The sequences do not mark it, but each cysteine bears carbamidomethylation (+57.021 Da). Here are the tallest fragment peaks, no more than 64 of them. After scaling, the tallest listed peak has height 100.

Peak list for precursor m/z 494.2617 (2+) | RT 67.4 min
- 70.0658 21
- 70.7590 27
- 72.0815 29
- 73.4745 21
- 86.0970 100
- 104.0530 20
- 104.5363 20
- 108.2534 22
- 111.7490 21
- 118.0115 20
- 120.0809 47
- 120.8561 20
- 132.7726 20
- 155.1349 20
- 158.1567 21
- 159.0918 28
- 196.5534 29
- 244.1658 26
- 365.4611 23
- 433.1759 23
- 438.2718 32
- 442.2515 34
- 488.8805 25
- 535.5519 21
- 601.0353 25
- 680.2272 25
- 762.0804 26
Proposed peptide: [Acetyl]-SSFSVPPPK, probability 90%
Elemental formula: C46H70N10O14
Calculated monoisotopic mass: 986.5073 Da
Cleavages seen: 2 of 8
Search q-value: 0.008
Protein match: Alanine--glyoxylate aminotransferase (AGXT, A0A671VS72)
Protein positions: 32-40
Organism: Sparus aurata
Neutral mass: 986.509 Da
Fragment assignments: 244.1658 = y_2 | 438.2718 = y_4 | 433.1759 = b_4-H2O | 70.0658 = Imm-P | 72.0815 = Imm-V | 120.0809 = Imm-F

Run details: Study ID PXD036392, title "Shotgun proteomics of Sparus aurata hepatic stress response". The sample originates from Sparus aurata. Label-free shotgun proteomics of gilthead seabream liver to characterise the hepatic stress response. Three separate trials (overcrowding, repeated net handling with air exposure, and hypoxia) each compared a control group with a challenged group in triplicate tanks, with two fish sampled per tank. Conditions of this sample: material: liver; trial: overcrowding; time: 54 days. Digestion: trypsin. MS instrument: Q Exactive.